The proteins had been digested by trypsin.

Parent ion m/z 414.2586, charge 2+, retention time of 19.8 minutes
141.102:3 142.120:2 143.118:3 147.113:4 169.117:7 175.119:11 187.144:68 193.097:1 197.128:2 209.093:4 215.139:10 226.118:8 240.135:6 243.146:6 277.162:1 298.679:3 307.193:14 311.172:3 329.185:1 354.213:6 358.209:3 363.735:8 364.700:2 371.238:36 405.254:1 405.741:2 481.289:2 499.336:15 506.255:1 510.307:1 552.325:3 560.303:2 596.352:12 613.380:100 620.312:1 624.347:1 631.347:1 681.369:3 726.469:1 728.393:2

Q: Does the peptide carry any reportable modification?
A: Negative.

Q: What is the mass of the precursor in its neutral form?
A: Result 826.503 Da; calc: (m/z − 1.00728) × 2.

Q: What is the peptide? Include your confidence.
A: TINKPVR
Estimated probability: 0.98

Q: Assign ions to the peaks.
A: 175.119 = y_1 | 371.238 = y_3 | 499.336 = y_4 | 613.380 = y_5 | 307.193 = y_5^2 | 726.469 = y_6 | 363.735 = y_6^2 | 215.139 = b_2 | 329.185 = b_3 | 354.213 = y_3-NH3 | 596.352 = y_5-NH3 | 298.679 = y_5-NH3^2 | 197.128 = b_2-H2O | 311.172 = b_3-H2O | 187.144 = a_2 | 405.254 = p-H2O^2 | 243.146 = int NK

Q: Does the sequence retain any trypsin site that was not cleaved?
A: No site was missed.

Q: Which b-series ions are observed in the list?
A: b2 and b3.